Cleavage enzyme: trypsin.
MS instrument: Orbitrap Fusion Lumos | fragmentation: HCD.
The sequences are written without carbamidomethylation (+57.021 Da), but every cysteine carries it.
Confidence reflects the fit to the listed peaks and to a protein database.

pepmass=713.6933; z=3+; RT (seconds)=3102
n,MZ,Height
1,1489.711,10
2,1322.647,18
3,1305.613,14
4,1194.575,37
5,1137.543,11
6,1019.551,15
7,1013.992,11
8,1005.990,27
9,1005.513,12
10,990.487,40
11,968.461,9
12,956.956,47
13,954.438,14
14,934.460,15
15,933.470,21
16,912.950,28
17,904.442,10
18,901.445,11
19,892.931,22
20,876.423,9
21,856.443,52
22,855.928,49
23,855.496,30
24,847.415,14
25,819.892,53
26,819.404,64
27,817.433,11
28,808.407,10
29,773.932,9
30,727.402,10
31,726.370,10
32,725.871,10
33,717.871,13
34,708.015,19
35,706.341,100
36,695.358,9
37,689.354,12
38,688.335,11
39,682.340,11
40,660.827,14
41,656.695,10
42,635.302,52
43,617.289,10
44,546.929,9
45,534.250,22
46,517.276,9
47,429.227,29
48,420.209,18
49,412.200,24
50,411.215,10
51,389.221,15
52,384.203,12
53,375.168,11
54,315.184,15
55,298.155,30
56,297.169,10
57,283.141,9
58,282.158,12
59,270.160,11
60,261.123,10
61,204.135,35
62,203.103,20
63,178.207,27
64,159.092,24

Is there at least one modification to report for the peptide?
Nope.

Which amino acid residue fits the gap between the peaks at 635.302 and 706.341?
gap=71.039; residue=alanine (A); residue mass=71.037

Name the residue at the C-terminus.
It is lysine (K).

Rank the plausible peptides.
KWNPYKQGFGNIATNTDGK - confident

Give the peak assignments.
y7+ 706.341, y6+ 635.302, y16++ 855.928, y10+ 990.487, y12+ 1194.575, y2+ 204.135, b2-NH3+ 298.155, b3+ 429.227, y17++ 912.950, y18++ 1005.990, b3-NH3+ 412.200, imm. W 159.092, y5+ 534.250, y9+ 933.470, precursor-NH3+++ 708.015, y13+ 1322.647, y4+ 420.209, internal-PYK 389.221, b2+ 315.184, y16-NH3++ 847.415, b11++ 660.827, y13-NH3+ 1305.613, b5+ 689.354, b6+ 817.433, y11+ 1137.543, y7-H2O+ 688.335, internal-NPY 375.168, b2-H2O+ 297.169, y14++ M+1 726.370, b3-H2O+ 411.215, internal-PY 261.123, y6-H2O+ 617.289, y17-NH3++ 904.442, y14++ 725.871, internal-PYKQ 517.276, b17++ 968.461

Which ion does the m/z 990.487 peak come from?
The m/z 990.487 peak is y10+, meaning the last 10 residues (GNIATNTDGK), charge 1+.